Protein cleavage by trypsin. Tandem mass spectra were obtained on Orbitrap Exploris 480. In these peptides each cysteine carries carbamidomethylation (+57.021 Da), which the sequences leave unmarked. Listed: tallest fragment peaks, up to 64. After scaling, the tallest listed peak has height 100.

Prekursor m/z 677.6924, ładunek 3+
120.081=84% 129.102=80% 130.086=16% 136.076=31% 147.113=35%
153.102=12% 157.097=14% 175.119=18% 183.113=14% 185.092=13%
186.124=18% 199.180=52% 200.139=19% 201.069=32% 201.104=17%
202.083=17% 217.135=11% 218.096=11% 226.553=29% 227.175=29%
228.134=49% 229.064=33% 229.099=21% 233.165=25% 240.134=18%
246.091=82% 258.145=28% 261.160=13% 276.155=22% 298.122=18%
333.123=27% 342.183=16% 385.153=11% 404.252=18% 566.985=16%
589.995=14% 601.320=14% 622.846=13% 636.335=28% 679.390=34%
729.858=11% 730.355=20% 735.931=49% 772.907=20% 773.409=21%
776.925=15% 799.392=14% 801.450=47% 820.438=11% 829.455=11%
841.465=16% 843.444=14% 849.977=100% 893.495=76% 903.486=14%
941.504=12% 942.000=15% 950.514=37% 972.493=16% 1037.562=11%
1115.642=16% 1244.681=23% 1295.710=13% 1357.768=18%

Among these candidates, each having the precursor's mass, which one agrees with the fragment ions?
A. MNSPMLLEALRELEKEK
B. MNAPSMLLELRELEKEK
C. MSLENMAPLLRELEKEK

Pick A, MNSPMLLEALRELEKEK.

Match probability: 99%
Peak labels: y1 (147.113), y2 (276.155), y3 (404.252), y9 (1115.642), y10 (1244.681), y10 2+ (622.846), y11 (1357.768), y11 2+ (679.390), y12 2+ (735.931), y13 2+ (801.450), y14 2+ (849.977), y14 3+ (566.985), y15 2+ (893.495), y16 2+ (950.514), b2 (246.091), b3 (333.123), y1-H2O (129.102), y1-NH3 (130.086), y2-H2O (258.145), y14-NH3 2+ (841.465), y16-H2O 2+ (941.504), y16-NH3 2+ (942.000), b2-NH3 (229.064), a2 (218.096), int(SP-CO) (157.097), int(SP) (185.092), int(LL-CO) (199.180), int(PM-CO) (201.104), int(NS) (202.083), int(LL) (227.175), int(PM) (229.099), int(PML) (342.183)